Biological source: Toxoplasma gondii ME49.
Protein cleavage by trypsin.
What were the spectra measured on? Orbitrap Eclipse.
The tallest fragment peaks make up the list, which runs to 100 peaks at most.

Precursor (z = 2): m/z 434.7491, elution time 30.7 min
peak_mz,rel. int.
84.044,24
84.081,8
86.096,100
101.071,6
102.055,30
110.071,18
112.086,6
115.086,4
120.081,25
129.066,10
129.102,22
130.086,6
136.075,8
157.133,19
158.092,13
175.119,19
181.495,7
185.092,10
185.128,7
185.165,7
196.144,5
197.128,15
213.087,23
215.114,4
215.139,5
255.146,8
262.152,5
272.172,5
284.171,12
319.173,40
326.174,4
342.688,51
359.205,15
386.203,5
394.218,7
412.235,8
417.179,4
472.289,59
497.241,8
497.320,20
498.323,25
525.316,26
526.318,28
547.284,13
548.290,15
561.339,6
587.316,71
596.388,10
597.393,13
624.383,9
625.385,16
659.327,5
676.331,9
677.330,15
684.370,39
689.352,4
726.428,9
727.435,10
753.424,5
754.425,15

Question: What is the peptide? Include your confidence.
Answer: LAPDLSPR (very strong, 99%)

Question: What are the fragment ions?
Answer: 175.119 y1 +R | 272.172 y2 +P | 359.205 y3 +S | 472.289 y4 +L | 587.316 y5 +D | 684.370 y6 +P | 342.688 y6++ | 185.128 b2 +LA | 158.092 y1-NH3 | 255.146 y2-NH3 | 157.133 a2 | 185.092 int(SP) | 213.087 int(PD) | 326.174 int(PDL) | 86.096 immonium L/I | 112.086 immonium R-NH3
Probable co-eluting peptide: RPGTLVEIDSGR (3+), giving 319.173 y3 | 525.316 b5 | 547.284 y5 | 624.383 b6 | 676.331 y6 | 753.424 b7